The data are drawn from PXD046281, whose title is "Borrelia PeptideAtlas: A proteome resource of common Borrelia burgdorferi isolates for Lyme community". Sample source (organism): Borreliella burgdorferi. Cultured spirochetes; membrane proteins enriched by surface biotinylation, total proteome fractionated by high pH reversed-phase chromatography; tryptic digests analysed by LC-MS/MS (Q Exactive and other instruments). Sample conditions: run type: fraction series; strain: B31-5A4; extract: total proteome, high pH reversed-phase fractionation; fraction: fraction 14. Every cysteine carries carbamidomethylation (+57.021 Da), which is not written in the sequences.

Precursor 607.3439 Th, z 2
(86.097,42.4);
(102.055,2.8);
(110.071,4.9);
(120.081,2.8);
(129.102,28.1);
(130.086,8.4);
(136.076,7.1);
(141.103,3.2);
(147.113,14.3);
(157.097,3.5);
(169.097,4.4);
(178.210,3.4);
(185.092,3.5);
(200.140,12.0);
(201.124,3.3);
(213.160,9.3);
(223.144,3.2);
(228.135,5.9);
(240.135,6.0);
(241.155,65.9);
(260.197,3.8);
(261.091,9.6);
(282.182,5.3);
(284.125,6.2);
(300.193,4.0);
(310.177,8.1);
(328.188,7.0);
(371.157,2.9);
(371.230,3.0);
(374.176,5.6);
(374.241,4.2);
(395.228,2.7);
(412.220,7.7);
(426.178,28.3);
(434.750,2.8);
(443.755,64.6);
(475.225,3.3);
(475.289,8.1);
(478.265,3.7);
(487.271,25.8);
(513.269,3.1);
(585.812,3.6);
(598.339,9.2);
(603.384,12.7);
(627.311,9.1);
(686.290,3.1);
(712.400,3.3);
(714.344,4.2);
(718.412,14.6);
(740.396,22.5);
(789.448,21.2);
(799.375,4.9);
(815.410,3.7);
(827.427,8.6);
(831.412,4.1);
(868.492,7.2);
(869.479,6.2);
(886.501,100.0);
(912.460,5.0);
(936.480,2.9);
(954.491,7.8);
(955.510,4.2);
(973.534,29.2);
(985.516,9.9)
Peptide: LDVNN(+0.98)AIVNIK
Assignment confidence: 0.45
Lower-ranked matches: LDVN(+0.98)NAIVNIK (0.30); LDVNNAIVN(+0.98)IK (0.15)
Neutral mass: 1212.673 Da
Identified fragments (top candidate): imm L/I = 86.097, y_1-H2O+ = 129.102, y_1-NH3+ = 130.086, y_1+ = 147.113, a_2+ = 201.124, y_2+ = 260.197, a_3+ = 300.193, b_3-H2O+ = 310.177, b_3+ = 328.188, y_3+ = 374.241, y_8++ = 443.755, precursor-H2O++ = 598.339, y_8-NH3+ = 869.479, y_8+ = 886.501, b_9-H2O+ = 936.480, b_9+ = 954.491, b_9+ 13C = 955.510